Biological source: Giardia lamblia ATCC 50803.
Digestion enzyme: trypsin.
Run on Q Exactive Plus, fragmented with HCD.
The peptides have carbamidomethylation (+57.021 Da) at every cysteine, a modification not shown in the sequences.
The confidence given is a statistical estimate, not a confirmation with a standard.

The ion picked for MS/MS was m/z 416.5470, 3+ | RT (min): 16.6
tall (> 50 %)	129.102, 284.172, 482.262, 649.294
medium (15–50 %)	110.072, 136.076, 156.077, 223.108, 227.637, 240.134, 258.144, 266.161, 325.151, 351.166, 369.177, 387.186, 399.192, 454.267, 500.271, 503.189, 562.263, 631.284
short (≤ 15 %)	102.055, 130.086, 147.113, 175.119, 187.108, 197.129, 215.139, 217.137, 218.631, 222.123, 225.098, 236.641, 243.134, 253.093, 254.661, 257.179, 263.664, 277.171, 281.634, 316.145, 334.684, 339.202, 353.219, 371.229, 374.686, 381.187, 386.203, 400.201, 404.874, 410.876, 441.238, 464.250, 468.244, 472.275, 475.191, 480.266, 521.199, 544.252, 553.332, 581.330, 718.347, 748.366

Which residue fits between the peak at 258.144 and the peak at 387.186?
The observed gap, 129.042, agrees with the residue mass of glutamate (E), 129.043.

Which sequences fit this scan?
EKEIVSYDHK
Assignment confidence: 99%
Close rivals: nothing close

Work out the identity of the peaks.
102.06  a1
110.07  Imm-H
129.10  y1-H2O
130.09  y1-NH3
136.08  Imm-Y
147.11  y1
187.11  internal VS
215.14  internal EI-CO
225.10  internal DH-CO
240.13  b2-H2O
243.13  internal EI
253.09  internal DH
258.14  b2
266.16  y2-H2O
281.63  y4²⁺
284.17  y2
316.15  y5-H2O²⁺
325.15  y5²⁺
334.68  b6-H2O²⁺
353.22  internal KEI-H2O
369.18  b3-H2O
371.23  internal KEI
374.69  y6²⁺
381.19  y3-H2O
387.19  b3
410.88  precursor-NH3³⁺
472.28  a4
482.26  b4-H2O
500.27  b4
503.19  internal SYDH
544.25  y4-H2O
562.26  y4
581.33  b5-H2O
631.28  y5-H2O
649.29  y5
748.37  y6

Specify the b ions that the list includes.
b2, b3 and b4.

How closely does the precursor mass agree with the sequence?
The theoretical value, m/z 416.5471, yields a relative error of -0.2 ppm.

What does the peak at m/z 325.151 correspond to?
The ion y5²⁺ accounts for m/z 325.151: the last 5 residues (SYDHK), charge 2+.